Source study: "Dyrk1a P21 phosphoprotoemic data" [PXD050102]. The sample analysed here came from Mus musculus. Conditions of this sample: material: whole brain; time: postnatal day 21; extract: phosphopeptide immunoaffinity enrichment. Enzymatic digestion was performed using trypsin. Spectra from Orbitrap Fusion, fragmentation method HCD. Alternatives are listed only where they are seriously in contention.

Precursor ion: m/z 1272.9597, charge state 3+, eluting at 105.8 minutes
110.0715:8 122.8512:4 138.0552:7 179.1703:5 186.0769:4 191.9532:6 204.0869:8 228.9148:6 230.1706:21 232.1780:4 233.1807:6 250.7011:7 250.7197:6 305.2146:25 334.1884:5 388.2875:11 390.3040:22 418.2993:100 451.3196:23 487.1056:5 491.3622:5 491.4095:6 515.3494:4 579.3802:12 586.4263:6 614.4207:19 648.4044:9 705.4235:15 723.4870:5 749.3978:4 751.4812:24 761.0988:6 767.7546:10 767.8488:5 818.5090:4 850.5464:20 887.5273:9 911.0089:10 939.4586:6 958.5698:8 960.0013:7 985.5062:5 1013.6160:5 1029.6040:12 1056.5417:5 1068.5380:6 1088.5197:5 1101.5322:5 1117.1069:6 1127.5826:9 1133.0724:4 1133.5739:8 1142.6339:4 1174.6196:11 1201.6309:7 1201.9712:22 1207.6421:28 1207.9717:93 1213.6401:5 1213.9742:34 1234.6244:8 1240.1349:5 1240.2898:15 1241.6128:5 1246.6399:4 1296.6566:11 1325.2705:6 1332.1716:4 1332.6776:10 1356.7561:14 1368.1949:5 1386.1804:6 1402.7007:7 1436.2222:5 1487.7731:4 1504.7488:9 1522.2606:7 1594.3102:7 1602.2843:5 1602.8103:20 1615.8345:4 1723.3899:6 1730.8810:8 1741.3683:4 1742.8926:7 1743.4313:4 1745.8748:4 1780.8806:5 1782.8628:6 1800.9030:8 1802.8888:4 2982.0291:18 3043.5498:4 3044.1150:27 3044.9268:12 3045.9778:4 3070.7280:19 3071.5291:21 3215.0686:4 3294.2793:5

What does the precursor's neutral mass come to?
3815.857 Da [(m/z − 1.00728) × 3].

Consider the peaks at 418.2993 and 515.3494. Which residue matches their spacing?
The residue mass of proline (P) is 97.0528, which matches the gap of 97.0501.

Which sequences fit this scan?
[TMTpro]-LPVHVYEVDEEADK[TMTpro]DEDAAS[Phospho]LGS[Phospho]QK[TMTpro] - 99%

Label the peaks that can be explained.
{"b1+": 418.2993, "tag ion": 305.2146, "b4+": 751.4812, "y1+": 451.3196, "a1+": 390.3040, "b5+": 850.5464, "b3+": 614.4207, "y4-H3PO4+": 705.4235, "parent-H3PO4+++": 1240.2898, "b9+": 1356.7561, "y2+": 579.3802, "b17++": 1296.6566, "b15++": 1174.6196, "b18++ M+1": 1332.6776, "y3-H3PO4+": 648.4044, "y8-H3PO4+": 1127.5826, "b13+": 1800.9030, "imm. H": 110.0715, "y12-H3PO4++": 960.0013, "b14++": 1117.1069, "a3+": 586.4263, "int PVH": 334.1884, "a4+": 723.4870, "y7-H3PO4+": 1056.5417, "y6-H3PO4+": 985.5062, "b6+": 1013.6160, "y5-H3PO4+": 818.5090, "b18++": 1332.1716, "b2+": 515.3494}

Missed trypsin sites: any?
1, C-terminal to K14.

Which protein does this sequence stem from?
Dedicator of cytokinesis protein 9 (Dock9, Q8BIK4), residues 159 to 183.

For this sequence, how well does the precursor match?
Using the theoretical m/z of 1272.9528, one obtains an error of +5.4 ppm.